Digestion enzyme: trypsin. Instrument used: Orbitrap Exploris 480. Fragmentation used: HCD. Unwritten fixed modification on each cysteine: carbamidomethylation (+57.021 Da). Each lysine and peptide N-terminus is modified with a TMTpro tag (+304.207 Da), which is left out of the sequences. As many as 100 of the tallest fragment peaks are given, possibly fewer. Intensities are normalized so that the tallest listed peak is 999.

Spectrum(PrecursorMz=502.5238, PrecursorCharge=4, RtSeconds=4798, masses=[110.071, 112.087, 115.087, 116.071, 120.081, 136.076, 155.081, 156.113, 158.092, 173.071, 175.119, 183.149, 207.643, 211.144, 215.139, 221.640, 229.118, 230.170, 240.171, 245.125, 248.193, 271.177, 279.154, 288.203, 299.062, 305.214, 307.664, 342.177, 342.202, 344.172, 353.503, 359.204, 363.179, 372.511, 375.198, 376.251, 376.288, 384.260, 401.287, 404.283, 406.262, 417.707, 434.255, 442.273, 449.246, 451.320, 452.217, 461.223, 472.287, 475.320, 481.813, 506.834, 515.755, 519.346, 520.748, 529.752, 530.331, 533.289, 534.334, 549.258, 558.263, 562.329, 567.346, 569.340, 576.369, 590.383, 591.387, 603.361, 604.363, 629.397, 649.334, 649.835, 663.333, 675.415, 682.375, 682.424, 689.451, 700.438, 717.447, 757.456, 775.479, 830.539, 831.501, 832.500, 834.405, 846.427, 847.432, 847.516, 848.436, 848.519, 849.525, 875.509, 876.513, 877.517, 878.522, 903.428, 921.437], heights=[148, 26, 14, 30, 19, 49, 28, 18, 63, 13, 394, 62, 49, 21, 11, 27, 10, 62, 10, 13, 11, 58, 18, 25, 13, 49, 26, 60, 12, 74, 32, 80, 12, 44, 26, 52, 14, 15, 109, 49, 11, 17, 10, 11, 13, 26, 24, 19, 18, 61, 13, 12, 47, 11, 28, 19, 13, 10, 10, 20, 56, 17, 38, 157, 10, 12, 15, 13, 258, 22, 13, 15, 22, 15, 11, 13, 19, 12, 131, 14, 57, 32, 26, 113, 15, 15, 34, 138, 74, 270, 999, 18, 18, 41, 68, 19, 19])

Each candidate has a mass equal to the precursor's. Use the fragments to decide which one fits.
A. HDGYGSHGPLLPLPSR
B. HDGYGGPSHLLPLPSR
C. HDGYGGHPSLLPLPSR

Pick A, HDGYGSHGPLLPLPSR. b and y ions that find a matching peak: 18 for A, 12 for B and 12 for C.

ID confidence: very strong, 99%
Marked peaks: 110.071 imm(H) | 112.087 imm(R-NH3) | 136.076 imm(Y) | 158.092 y1-NH3 | 175.119 y1 | 221.640 b1++ | 245.125 y2-NH3 | 279.154 b2++ | 305.214 intact tag | 307.664 b3++ | 342.177 y3-NH3 | 353.503 b7+++ | 359.204 y3 | 372.511 b8+++ | 417.707 b5++ | 442.273 b1 | 452.217 b6-H2O++ | 461.223 b6++ | 472.287 y4 | 520.748 b7-H2O++ | 529.752 b7++ | 549.258 b8-H2O++ | 558.263 b8++ | 569.340 y5 | 663.333 b10++ | 682.424 y6 | 834.405 b5 | 903.428 b6-H2O | 921.437 b6